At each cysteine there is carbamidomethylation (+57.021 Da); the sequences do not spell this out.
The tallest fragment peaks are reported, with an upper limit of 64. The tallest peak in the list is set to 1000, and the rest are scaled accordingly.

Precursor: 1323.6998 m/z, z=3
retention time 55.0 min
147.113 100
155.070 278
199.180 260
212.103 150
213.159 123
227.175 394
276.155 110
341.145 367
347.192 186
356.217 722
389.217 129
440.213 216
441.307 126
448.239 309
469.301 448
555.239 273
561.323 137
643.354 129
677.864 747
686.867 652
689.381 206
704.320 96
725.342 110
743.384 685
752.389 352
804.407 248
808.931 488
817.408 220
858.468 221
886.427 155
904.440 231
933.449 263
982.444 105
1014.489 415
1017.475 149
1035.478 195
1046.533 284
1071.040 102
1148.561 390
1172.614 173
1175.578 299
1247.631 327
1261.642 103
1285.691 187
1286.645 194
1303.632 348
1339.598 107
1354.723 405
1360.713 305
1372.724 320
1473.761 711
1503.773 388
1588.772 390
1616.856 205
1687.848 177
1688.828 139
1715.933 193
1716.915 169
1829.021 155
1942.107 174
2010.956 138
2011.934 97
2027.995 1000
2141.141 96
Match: ILEIPYKGEELSMLVLLPNEVDGLQELEDQLTAEK
Confidence: confident
PTMs: none
Molecular formula: C177H290N40O60S
Calculated monoisotopic mass: 3968.0592 Da
Mass error: +4.6 ppm
Intensity explained: 71%
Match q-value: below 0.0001
Precursor neutral mass: 3968.078 Da
Fragment matches: y1 147.113, a2 199.180, int(PN) 212.103, int(LV) 213.159, b2 227.175, y2 276.155, int(PNE) 341.145, y3 347.192, b3 356.217, int(PYK) 389.217, int(PNEV) 440.213, a4 441.307, y4 448.239, b4 469.301, int(PNEVD) 555.239, y5 561.323, b11++ 643.354, b12-H2O++ 677.864, b12++ 686.867, y6 689.381, int(PYKGEE) 704.320, b13-H2O++ 743.384, b13++ 752.389, y7 804.407, b14++ 808.931, b15++ 858.468, y8 933.449, y18++ 1014.489, y9 1046.533, y19++ 1071.040, b10 1172.614, y10 1175.578, b11 1285.691, y11 1303.632, b12-H2O 1354.723, b12 1372.724, b13 1503.773, y14 1588.772, b14 1616.856, y15 1687.848, b15 1715.933, b16 1829.021, b17 1942.107, y18-NH3 2010.956

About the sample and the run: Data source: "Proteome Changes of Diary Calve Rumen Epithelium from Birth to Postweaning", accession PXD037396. The sample is from Bos taurus. Recorded for this sample: strain: Holstein; material: rumen epithelium. Digested with trypsin. Peptides were fragmented with HCD and the spectra were recorded on Q Exactive HF.